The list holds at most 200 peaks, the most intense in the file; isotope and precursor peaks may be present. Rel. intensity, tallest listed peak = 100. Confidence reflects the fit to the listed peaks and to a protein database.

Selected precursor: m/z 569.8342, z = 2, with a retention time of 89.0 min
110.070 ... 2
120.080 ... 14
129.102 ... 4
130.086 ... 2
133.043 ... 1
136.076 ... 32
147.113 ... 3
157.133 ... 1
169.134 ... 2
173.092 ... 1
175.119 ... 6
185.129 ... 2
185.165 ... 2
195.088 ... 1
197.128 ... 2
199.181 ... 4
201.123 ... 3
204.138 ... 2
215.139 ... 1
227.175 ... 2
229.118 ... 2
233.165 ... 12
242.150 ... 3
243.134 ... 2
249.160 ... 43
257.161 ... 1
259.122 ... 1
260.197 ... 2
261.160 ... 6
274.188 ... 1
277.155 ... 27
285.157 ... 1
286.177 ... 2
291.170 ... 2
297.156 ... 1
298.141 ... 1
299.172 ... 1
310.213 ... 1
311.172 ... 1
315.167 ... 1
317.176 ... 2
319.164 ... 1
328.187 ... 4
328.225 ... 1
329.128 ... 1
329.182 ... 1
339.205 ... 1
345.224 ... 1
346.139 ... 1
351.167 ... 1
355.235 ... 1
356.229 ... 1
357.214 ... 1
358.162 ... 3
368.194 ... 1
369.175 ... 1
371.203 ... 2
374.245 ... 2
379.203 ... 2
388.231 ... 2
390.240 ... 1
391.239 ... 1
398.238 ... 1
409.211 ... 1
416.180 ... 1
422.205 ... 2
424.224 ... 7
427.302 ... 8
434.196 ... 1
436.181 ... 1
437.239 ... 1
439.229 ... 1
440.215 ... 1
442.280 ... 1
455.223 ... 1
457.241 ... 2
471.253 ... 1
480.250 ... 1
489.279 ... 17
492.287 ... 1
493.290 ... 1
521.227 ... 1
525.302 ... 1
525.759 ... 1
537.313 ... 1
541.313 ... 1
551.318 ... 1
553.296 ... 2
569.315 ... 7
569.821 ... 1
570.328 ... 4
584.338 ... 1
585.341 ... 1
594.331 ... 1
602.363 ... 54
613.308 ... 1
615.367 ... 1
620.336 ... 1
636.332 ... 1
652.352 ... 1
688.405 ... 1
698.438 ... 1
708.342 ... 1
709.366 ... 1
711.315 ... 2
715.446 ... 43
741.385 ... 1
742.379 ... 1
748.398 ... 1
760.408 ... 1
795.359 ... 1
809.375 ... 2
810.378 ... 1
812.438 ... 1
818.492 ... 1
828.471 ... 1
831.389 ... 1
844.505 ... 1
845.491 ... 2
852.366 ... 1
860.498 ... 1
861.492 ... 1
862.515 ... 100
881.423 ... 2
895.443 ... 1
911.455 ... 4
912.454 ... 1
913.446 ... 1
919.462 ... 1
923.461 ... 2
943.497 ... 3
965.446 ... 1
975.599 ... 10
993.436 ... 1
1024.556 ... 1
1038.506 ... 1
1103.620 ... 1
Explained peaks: immonium F (120.080) | immonium Y (136.076) | y1 (175.119) | int IT-18 (197.128) | int II-28 (199.181) | int IT (215.139) | int II (227.175) | int LF-28 (233.165) | a2 (249.160) | y2-17 (257.161) | int LF (261.160) | y2 (274.188) | b2 (277.155) | int TNV-18 (297.156) | int IIT-18 (310.213) | int ITN-18 (311.172) | int TNV (315.167) | int IIT (328.225) | int ITN (329.182) | y3-17 (371.203) | int LFI (374.245) | y3 (388.231) | b3 (424.224) | y4 (489.279) | b4 (537.313) | y5 (602.363) | y6 (715.446) | y7-18 (844.505) | y7-17 (845.491) | y7 (862.515) | y8 (975.599)
Matches: {"YLFIITNVR": 0.99}
Modified residues: none
Precursor error: -0.7 ppm
Bond coverage: 8 of 8
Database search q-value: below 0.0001
Source protein: Tubulin-specific chaperone D (g.30995, A0A1B6H2V7)
Location: 103-111
Neutral mass: 1137.654 Da

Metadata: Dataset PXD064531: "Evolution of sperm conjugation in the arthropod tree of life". The sample: organism: Cuerna striata; material: spermatostyles (pooled from several males); extract: SDS-PAGE gel slice, in-gel tryptic digest; fraction: gel slice 2. The protease here was trypsin. Which instrument? Orbitrap Fusion Lumos.